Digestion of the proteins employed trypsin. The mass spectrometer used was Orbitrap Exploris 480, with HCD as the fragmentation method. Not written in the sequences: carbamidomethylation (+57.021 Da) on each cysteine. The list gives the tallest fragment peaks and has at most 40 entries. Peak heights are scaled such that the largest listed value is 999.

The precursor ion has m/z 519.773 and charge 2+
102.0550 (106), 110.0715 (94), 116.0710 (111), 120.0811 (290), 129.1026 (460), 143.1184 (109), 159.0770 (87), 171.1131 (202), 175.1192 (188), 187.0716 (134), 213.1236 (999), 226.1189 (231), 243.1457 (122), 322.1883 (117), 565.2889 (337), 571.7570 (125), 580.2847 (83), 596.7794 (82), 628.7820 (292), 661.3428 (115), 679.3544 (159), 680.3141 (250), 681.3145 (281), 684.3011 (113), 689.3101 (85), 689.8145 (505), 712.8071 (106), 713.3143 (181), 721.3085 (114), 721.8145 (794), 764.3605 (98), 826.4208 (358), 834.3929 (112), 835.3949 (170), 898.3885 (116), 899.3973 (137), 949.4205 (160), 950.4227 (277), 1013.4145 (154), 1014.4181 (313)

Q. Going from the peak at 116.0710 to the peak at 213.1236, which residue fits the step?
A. The separation is 97.0526, consistent with proline (P) at residue mass 97.0528.

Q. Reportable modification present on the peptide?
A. No modifications to list.

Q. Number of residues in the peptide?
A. A total of 9 residues.

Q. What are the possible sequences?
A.
* INQHSVFPP (0.99)

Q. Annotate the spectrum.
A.
110.0715: imm(H)
116.0710: y1
120.0811: imm(F)
213.1236: y2
580.2847: b5
661.3428: b6-18
679.3544: b6
826.4208: b7

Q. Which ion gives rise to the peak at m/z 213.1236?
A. The ion observed at m/z 213.1236 is y2. It represents the last 2 residues (PP), charge 1+.